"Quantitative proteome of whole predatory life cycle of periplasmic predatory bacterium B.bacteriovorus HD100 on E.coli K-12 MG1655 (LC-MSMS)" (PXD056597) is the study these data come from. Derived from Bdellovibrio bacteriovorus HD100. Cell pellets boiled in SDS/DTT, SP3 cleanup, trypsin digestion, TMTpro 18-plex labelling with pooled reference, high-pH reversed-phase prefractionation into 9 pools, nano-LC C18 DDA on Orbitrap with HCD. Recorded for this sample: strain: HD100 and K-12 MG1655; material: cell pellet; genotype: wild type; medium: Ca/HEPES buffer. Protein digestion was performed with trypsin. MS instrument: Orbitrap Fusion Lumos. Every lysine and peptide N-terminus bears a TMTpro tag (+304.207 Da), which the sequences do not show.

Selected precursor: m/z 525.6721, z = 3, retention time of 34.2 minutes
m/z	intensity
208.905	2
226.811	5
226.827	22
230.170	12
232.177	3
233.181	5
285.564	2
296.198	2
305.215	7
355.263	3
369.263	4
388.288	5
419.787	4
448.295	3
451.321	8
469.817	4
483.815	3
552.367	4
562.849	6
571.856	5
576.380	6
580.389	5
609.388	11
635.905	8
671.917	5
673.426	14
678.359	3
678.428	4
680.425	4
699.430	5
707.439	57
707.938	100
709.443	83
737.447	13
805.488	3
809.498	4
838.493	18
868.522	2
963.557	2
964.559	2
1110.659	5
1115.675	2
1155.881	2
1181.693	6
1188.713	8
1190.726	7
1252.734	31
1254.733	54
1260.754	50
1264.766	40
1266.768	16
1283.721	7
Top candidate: KTGAGTK
Confidence: 90%
Also possible: none found
Modifications: only the fixed ones | Molecular formula: C51[13C]21H126N12[15N]6O19 | Theoretical neutral mass: 1573.9973 Da | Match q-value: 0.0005 | Protein: Putative cytochrome c biogenesis protein (Bd1604, Q6MMM2) | Position in protein: 463-469 | Taxon: Bdellovibrio bacteriovorus | Stretches of unproven order: none
Labelled peaks:
208.905	2	n/a
226.811	5	n/a
226.827	22	n/a
230.170	12	n/a
232.177	3	n/a
233.181	5	n/a
285.564	2	n/a
296.198	2	n/a
305.215	7	cleaved tag
355.263	3	n/a
369.263	4	b1^2
388.288	5	n/a
419.787	4	b2^2
448.295	3	b3^2
451.321	8	y1
469.817	4	n/a
483.815	3	b4^2
552.367	4	y2
562.849	6	b6^2
571.856	5	n/a
576.380	6	n/a
580.389	5	n/a
609.388	11	y3
635.905	8	n/a
671.917	5	n/a
673.426	14	n/a
678.359	3	n/a
678.428	4	n/a
680.425	4	y4
699.430	5	n/a
707.439	57	n/a
707.938	100	n/a
709.443	83	n/a
737.447	13	y5
805.488	3	n/a
809.498	4	n/a
838.493	18	y6
868.522	2	n/a
963.557	2	n/a
964.559	2	n/a
1110.659	5	n/a
1115.675	2	n/a
1155.881	2	n/a
1181.693	6	n/a
1188.713	8	n/a
1190.726	7	n/a
1252.734	31	n/a
1254.733	54	n/a
1260.754	50	n/a
1264.766	40	n/a
1266.768	16	n/a
1283.721	7	n/a